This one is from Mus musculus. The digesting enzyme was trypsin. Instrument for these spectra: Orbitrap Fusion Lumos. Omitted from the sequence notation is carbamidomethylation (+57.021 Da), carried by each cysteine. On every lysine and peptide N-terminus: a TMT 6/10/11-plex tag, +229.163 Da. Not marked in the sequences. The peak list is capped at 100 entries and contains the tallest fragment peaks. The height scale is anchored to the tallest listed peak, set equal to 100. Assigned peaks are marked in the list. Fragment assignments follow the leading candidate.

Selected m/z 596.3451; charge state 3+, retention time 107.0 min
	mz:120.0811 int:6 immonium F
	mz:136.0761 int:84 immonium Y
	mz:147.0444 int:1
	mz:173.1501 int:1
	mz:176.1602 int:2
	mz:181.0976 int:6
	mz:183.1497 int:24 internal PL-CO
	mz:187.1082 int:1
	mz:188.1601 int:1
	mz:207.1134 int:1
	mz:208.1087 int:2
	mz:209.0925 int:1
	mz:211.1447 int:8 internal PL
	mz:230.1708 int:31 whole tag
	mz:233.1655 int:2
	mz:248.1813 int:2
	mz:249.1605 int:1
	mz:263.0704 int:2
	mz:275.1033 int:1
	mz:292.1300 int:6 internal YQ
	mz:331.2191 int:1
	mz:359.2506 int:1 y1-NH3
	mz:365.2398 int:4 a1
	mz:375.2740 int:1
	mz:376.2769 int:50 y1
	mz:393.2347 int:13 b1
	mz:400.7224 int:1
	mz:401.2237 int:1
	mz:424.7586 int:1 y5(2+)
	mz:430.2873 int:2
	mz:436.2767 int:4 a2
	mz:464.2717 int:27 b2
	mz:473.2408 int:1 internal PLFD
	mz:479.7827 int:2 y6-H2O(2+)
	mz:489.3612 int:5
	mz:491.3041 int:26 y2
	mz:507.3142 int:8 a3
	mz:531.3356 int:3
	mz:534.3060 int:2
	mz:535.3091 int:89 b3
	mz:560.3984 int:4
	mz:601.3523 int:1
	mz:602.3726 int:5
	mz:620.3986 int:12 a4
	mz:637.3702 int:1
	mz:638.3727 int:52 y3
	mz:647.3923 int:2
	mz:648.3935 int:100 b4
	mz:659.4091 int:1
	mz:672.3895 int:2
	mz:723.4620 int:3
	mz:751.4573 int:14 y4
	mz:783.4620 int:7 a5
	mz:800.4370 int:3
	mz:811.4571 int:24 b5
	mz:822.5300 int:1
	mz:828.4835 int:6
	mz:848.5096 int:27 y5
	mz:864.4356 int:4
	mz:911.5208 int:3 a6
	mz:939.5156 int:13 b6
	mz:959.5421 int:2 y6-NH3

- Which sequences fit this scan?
  1. YAALYQPLFDK: 99%
Probable co-eluting peptide: TVTAM[Oxidation]DVVYALK [z=3] - b2 at 430.29 | y2 at 489.36 | b3 at 531.34 | y3 at 560.40 | b4 at 602.37 | y4 at 723.46 | y5 at 822.53 | b6 at 864.44